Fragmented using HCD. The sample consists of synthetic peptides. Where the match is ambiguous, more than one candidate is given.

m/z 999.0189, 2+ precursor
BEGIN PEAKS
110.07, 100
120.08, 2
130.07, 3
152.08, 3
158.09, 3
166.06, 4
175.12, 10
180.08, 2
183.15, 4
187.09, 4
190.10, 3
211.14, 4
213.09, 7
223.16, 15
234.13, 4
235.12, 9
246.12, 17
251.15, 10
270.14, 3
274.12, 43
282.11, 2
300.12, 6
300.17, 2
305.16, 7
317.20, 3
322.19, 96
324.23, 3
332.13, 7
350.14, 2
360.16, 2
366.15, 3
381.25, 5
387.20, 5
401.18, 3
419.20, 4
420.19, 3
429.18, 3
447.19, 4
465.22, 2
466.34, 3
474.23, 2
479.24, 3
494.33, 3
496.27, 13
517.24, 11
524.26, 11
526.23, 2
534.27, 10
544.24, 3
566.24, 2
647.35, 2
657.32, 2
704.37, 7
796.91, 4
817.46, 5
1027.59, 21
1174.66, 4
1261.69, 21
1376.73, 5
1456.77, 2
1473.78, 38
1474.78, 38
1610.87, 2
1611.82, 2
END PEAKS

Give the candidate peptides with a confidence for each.
SWLHPDSFPILGLPDFR 99%

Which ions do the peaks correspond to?
ion	m/z
immonium H	110.07
y2	322.19
b2	274.12
y13 M+1	1474.78
y13	1473.78
y9	1027.59
y11	1261.69
a2	246.12
int LH-CO	223.16
a4	496.27
b4	524.26
y4-NH3	517.24
int LH	251.15
y4	534.27
y1	175.12
int HP	235.12
int PD	213.09
y6	704.37
y2-NH3	305.16
int PDS	300.12
int PILG	381.25
b3	387.20
y7	817.46
y12	1376.73
int PI-CO	183.15
int PDSF	447.19
y10	1174.66
int PI	211.14
y14-H2O(2+)	796.91
int PILGL	494.33
int PDSFP	544.24
int PIL	324.23
y3-NH3	420.19
y1-NH3	158.09
int PDS-H2O	282.11
y5	647.35
immonium F	120.08
int WL	300.17
int PDF	360.16
int HPD	350.14
int PDSFPI	657.32

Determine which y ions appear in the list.
y1, y2, y4, y5, y6, y7, y9, y10, y11, y12 and y13.

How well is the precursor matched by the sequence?
Theoretical m/z 999.0176; mass error +1.3 ppm.

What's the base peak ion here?
At m/z 110.07 the ion is immonium H, which denotes the immonium ion of histidine.